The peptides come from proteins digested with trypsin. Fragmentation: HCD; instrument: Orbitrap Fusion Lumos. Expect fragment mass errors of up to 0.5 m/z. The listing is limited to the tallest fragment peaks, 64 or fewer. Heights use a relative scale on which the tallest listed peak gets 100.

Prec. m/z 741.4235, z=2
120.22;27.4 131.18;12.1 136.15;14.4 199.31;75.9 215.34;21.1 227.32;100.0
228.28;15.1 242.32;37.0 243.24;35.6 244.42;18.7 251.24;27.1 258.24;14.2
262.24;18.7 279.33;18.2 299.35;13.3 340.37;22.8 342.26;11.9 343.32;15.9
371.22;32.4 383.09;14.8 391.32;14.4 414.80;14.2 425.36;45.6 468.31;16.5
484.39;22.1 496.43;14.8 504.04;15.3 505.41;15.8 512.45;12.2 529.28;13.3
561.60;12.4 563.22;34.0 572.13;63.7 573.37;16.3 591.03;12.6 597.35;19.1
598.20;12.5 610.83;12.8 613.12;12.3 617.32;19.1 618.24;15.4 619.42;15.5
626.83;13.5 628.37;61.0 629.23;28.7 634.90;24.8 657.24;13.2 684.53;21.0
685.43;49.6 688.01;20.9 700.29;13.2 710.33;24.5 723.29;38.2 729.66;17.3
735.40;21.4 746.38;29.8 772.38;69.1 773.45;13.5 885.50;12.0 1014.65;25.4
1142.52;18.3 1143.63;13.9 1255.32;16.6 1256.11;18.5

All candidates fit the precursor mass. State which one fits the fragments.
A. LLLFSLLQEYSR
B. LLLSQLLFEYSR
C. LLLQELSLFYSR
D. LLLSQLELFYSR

LLLQELSLFYSR, candidate C. Counting the matched b and y ions gives 9 for A, 9 for B, 16 for C and 10 for D.

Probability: 99%
Fragment ions: immonium F at 120.22 | immonium Y at 136.15 | a2 at 199.31 | b2 at 227.32 | y2 at 262.24 | b3 at 340.37 | y3 at 425.36 | b4 at 468.31 | y9²⁺ or y4 at 572.13 | b5 at 597.35 | y10²⁺ at 628.37 | y5 at 685.43 | b6 at 710.33 | y6 at 772.38 | y6 isotope at 773.45 | y7 at 885.50 | y8 at 1014.65 | y9 at 1142.52 | y9 isotope at 1143.63